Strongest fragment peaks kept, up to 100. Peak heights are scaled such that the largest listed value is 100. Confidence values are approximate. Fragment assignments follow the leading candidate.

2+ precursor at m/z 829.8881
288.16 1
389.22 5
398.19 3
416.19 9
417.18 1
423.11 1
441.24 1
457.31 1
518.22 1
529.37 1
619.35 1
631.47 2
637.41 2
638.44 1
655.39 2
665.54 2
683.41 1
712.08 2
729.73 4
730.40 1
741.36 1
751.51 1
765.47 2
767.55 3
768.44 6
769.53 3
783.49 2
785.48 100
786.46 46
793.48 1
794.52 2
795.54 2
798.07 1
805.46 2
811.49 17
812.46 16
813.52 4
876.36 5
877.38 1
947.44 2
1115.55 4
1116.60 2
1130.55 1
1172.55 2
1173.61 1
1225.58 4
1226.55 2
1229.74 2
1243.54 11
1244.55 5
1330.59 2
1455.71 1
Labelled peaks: {"y4": 416.19, "y8": 876.36, "y9": 947.44, "y11": 1115.55, "y13": 1229.74, "y15++": 729.73, "b13": 1243.54, "y4-H2O": 398.19, "y16-H2O++": 785.48, "b13-H2O": 1225.58, "y4 isotope": 417.18, "y8 isotope": 877.38, "y11 isotope": 1116.60, "b13 isotope": 1244.55}
Peptide call: AEQTGGPAAAM(ox)ELPN(deam)GK
Assignment confidence: fairly high, 95%
Elemental formula: C68H111N19O27S; Error: -0.1 ppm; Bond coverage: 6 of 16; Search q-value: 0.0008; Measured neutral mass: 1657.762 Da

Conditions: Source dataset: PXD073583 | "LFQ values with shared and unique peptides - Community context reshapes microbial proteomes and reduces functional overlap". Conditions of this sample: medium: YCFA medium. The digesting enzyme was trypsin. How were the ions fragmented? By CID. Expect fragment mass errors of up to 0.5 m/z.